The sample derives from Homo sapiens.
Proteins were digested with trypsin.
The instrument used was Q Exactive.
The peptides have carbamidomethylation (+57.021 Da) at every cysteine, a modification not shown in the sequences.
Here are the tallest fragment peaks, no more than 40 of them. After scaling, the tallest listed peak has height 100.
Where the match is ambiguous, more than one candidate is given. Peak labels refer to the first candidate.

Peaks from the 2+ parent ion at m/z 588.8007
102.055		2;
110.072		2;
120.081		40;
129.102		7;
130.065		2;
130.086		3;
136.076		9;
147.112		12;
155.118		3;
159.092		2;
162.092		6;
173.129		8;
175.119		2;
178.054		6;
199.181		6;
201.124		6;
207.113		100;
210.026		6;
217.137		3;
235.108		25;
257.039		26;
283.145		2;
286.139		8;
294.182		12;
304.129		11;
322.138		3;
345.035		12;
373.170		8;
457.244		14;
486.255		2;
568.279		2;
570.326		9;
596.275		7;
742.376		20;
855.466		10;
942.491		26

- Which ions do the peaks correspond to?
  F immonium = 120.081 | y1-H2O = 129.102 | y1-NH3 = 130.086 | Y immonium = 136.076 | y1 = 147.112 | int(SL-CO) = 173.129 | int(SL) = 201.124 | a2 = 207.113 | b2 = 235.108 | int(LGD) = 286.139 | y2 = 294.182 | b3-H2O = 304.129 | b3 = 322.138 | int(SLGD) = 373.170 | y3 = 457.244 | y4 = 570.326 | y6 = 742.376 | y7 = 855.466 | y8 = 942.491

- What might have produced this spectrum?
  SFSLGDIYFK
Estimated probability: 99%

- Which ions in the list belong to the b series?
  b2 and b3.